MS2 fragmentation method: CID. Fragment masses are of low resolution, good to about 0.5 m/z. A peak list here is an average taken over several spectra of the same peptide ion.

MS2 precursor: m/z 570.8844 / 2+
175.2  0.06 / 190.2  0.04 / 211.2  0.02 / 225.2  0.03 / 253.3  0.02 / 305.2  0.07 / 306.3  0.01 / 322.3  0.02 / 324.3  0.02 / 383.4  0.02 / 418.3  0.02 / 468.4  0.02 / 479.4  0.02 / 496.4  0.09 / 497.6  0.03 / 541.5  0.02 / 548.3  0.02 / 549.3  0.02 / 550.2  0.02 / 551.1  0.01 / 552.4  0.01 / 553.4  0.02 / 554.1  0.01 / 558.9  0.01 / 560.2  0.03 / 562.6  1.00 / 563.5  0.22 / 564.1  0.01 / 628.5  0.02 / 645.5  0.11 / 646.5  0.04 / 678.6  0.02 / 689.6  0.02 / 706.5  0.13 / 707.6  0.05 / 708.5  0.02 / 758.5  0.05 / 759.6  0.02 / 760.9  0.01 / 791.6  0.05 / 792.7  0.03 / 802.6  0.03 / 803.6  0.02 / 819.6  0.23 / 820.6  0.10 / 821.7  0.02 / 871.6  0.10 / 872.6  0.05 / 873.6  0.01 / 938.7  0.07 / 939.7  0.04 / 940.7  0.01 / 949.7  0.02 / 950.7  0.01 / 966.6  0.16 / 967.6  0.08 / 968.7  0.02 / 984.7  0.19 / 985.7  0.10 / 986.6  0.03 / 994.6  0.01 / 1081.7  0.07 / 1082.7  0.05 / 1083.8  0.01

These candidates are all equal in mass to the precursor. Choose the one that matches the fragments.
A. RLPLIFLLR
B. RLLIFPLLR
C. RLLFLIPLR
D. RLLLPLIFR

Option D. Matched b and y fragment ions: 5 for A, 9 for B, 8 for C and 12 for D.

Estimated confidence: 99%
Assigned peaks: y1 (175.2), b2-NH3 (253.3), y2-NH3 (305.2), y3-NH3 (418.3), a4 (468.4), b4 (496.4), y5-NH3 (628.5), y5 (645.5), y5 M+1 (646.5), a6 (678.6), b6 (706.5), b6 M+1 (707.6), y6 (758.5), y6 M+1 (759.6), a7 (791.6), b7-NH3 (802.6), b7-NH3 M+1 (803.6), b7 (819.6), b7 M+1 (820.6), y7 (871.6), y7 M+1 (872.6), a8 (938.7), b8 (966.6), b8 M+1 (967.6), y8 (984.7), y8 M+1 (985.7)